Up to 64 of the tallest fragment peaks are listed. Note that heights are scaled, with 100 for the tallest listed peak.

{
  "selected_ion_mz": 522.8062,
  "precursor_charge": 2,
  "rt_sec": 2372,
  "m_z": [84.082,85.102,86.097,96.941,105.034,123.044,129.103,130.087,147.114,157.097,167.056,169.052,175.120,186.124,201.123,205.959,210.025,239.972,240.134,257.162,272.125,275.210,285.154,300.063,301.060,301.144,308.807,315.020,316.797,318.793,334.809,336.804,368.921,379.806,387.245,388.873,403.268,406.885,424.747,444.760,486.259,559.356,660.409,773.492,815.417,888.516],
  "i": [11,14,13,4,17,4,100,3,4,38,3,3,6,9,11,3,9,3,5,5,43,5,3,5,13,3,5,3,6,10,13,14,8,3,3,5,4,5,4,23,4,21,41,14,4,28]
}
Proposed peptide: GVDLTGVQKK
Est. probability: 99%
PTMs: none
Chemical formula: C45H81N13O15
Calculated mass: 1043.5975 Da
Mass error: +0.3 ppm
Explained intensity: 65%
Backbone bonds with an ion: 7 of 9
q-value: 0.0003
Order taken from the database: G1-V2, G6-V7
Identified fragments: K-NH3 immonium (84.08), L/I immonium (86.10), a2 (129.10), y1-NH3 (130.09), y1 (147.11), b2 (157.10), int(QK) (257.16), b3 (272.13), y2 (275.21), int(GVQ) (285.15), y7++ (387.25), y3 (403.27), y8++ (444.76), b5 (486.26), y5 (559.36), y6 (660.41), y7 (773.49), y8 (888.52)

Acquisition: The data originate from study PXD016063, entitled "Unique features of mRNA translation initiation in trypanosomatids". Species listed for the study: Leishmania tarentolae and Trypanosoma cruzi strain CL Brener. Proteins precipitated with ammonium acetate in methanol, trypsin digested, analysed by nanoLC-MS/MS on a Q Exactive Plus with EASY-nLC 1000. The protein sample was treated with trypsin for digestion.